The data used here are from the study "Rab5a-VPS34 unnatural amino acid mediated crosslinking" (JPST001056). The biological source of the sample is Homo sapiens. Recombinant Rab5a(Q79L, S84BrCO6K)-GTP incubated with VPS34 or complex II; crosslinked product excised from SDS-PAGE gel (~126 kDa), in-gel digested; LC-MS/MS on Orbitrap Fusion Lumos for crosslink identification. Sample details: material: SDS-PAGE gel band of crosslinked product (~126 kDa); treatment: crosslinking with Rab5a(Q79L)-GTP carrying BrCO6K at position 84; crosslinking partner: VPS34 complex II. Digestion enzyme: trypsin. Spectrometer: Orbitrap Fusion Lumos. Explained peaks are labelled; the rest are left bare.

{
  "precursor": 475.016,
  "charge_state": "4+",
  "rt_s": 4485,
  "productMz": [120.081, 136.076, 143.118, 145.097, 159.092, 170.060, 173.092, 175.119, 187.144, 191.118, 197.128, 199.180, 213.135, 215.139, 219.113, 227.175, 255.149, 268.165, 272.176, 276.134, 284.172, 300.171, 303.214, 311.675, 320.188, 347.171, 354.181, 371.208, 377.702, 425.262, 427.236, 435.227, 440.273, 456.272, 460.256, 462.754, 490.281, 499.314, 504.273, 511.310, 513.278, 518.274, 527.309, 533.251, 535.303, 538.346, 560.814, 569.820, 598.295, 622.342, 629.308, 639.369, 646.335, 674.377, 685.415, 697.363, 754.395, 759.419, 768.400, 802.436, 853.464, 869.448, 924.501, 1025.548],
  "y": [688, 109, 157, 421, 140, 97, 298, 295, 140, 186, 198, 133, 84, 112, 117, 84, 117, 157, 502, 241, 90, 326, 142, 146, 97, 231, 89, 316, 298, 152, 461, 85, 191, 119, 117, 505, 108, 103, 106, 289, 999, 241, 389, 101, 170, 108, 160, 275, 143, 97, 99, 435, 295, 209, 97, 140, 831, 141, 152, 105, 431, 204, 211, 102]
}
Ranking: none found
Observed mass: 1896.035 Da